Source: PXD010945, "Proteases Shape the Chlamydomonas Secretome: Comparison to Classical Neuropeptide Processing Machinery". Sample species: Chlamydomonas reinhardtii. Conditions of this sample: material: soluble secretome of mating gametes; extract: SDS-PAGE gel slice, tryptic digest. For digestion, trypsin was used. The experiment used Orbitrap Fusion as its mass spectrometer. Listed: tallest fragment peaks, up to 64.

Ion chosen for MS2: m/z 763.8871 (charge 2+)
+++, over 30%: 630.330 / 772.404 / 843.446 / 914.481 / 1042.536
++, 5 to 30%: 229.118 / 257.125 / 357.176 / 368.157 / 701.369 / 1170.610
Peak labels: 229.118 b2, 257.125 internal QQ, 357.176 b3, 630.330 y8, 701.369 y9, 772.404 y10, 843.446 y11, 914.481 y12, 1042.536 y13, 1170.610 y14
Likeliest peptide: VEQQQAAAAGGAAAGAR (prob. 99%)
PTMs: none
Molecular formula: C61H103N23O23
Cleavages seen: 8 of 16
Protein: NAD(P)-binding domain-containing protein (CHLRE_02g095133v5, A0A2K3E1Q4)
Observed mass: 1525.760 Da